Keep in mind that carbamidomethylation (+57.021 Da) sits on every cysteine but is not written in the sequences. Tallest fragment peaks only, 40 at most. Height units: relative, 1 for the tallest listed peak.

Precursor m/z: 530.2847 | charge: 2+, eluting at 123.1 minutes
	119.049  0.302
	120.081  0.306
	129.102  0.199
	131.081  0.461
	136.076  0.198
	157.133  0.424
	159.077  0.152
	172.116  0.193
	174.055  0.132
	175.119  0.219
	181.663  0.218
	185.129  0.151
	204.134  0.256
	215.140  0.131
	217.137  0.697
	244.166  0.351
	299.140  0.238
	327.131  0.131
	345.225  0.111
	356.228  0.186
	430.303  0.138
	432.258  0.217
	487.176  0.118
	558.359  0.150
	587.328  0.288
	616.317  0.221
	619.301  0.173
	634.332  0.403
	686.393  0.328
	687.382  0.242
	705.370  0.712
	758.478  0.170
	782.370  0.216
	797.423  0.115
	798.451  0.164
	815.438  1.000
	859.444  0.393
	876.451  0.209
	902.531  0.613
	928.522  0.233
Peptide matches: {"MLEVNQGLR": "very high"}
Molecular formula: C44H78N14O14S; Mass error: +0.5 ppm; Share of listed intensity explained: 27%; Protein: ESX-5 secretion system protein EccA5 (eccA5, P9WPI1); Residues: 469-477; Protein's organism: Mycobacterium tuberculosis; Neutral mass: 1058.555 Da; Order taken from the database: N5-Q6, G7-L8
Fragment annotation: y1 = 175.119, a2 = 217.137, y3 = 345.225, y5 = 587.328, y6 = 686.393, y7-H2O = 797.423, y7 = 815.438, y8 = 928.522

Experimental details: The sample was sourced from Mycobacterium tuberculosis H37Rv. The peptides result from digestion with trypsin. MS/MS acquired on Orbitrap Eclipse.